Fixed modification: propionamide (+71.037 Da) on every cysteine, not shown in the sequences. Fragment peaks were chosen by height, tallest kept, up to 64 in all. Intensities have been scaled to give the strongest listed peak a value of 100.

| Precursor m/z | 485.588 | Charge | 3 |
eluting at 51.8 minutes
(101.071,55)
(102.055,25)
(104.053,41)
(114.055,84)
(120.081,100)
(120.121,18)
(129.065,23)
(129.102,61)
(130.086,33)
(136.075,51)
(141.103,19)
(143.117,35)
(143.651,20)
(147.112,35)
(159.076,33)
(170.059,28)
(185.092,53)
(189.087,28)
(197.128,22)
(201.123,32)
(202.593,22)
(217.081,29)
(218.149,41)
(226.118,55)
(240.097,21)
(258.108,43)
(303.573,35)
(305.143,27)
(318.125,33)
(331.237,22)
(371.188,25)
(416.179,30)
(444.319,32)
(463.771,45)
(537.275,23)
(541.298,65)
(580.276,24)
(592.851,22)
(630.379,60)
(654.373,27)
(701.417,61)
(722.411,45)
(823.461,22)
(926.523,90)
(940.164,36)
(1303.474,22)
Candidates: {"(+42.01)-AASEQPQAGELLAK": "99%"}
PTMs: acetylation on the N-terminus
Share of listed intensity explained: 47%
Bonds covered: 9 of 13
From protein: Galactokinase (GALK1, A6H768)
Residues: 2-15
Protein's organism: Bos taurus
Residues the ladder does not order: S3-Q5, P6-Q7, G9-E10
Peak annotations:
(101.071,55) imm. Q
(102.055,25) imm. E
(104.053,41) n/a
(114.055,84) b1
(120.081,100) n/a
(120.121,18) n/a
(129.065,23) n/a
(129.102,61) y1-H2O
(130.086,33) y1-NH3
(136.075,51) n/a
(141.103,19) n/a
(143.117,35) n/a
(143.651,20) n/a
(147.112,35) y1
(159.076,33) n/a
(170.059,28) n/a
(185.092,53) b2
(189.087,28) n/a
(197.128,22) n/a
(201.123,32) y2-NH3
(202.593,22) n/a
(217.081,29) n/a
(218.149,41) y2
(226.118,55) n/a
(240.097,21) int(AGE-H2O)
(258.108,43) int(AGE)
(303.573,35) n/a
(305.143,27) n/a
(318.125,33) n/a
(331.237,22) y3
(371.188,25) n/a
(416.179,30) int(ASEQ)
(444.319,32) y4
(463.771,45) y9²⁺
(537.275,23) n/a
(541.298,65) n/a
(580.276,24) n/a
(592.851,22) n/a
(630.379,60) y6
(654.373,27) n/a
(701.417,61) y7
(722.411,45) n/a
(823.461,22) n/a
(926.523,90) y9
(940.164,36) n/a
(1303.474,22) n/a

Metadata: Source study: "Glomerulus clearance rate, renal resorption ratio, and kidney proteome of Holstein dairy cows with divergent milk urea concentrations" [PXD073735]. Organism: Bos taurus. Conditions of this sample: strain: German Holstein; material: kidney cortex and medulla; medium: total mixed ration, 15% crude protein. enzyme=trypsin. The experiment used Q Exactive HF as its mass spectrometer.